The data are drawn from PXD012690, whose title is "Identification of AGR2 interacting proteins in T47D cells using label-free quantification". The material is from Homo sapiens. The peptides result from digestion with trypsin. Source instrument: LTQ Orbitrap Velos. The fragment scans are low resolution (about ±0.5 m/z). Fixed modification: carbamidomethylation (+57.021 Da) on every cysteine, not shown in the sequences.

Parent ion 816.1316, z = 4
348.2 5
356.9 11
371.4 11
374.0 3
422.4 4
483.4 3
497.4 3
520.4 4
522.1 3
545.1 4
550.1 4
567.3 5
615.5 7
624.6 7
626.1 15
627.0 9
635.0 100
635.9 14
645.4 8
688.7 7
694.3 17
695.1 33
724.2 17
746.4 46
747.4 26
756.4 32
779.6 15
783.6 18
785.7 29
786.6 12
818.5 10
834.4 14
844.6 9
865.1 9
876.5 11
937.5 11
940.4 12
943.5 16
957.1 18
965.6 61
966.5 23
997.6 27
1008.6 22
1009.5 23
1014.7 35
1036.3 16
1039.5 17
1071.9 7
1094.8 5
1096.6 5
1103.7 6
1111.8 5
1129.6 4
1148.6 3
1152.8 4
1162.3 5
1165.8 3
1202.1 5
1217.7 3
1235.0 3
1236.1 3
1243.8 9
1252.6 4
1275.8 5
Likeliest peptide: RPQYSNPPVQGEVM[+15.9949]EGADNQGAGEQGRPVR and a sodium ion in place of a proton (+21.982 Da), position not fixed by the fragments (40%)
Observed mass: 3260.497 Da
Identified fragments:
y3	371.4
y6++	356.9
y12++	635.0
y15++	756.4
y21++	1111.8
b4	545.1
b6	746.4
b7++	422.4
b8	940.4
b9	1039.5
b9++	520.4
b18++	997.6
b24++	1275.8
y5-NH3	567.3
y6-H2O	694.3
y10-NH3	1009.5
b6 M+1	747.4